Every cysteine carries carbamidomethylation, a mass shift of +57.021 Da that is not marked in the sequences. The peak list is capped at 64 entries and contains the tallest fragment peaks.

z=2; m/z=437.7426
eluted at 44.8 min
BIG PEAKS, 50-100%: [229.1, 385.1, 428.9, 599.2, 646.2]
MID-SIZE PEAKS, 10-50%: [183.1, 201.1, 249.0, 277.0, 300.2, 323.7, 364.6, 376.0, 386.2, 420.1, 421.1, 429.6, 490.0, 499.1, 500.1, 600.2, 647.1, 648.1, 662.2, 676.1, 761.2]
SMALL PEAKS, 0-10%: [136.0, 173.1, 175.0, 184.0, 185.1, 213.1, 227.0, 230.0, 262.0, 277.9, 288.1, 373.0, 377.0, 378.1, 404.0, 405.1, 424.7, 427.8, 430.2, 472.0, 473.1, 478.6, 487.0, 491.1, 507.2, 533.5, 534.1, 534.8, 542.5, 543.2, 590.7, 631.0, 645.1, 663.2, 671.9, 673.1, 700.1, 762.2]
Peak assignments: 175.0 [y1 +R]; 288.1 [y2 +I]; 385.1 [y3 +P]; 499.1 [y4 +N]; 646.2 [y5 +F]; 323.7 [y5^2]; 761.2 [y6 +D]; 229.1 [b2 +ID]; 376.0 [b3 +F]; 490.0 [b4 +N]; 472.0 [b4-18]; 201.1 [a2]; 428.9 [precursor-18^2]; 429.6 [precursor-17^2]; 386.2 [y3 13C]; 647.1 [y5 13C]; 762.2 [y6 13C]
Match: IDFNPIR
Chance of being right: 0.99
Alternative assignments: -
Monoisotopic mass: 873.4709 Da | Share of listed intensity explained: 51% | Backbone bonds with an ion: 6 of 6 | Order not shown by the fragments: none

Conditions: Protease for the digest: trypsin. Spectra were acquired by CID fragmentation. Fragments were measured at unit resolution, so match them within 0.5 m/z.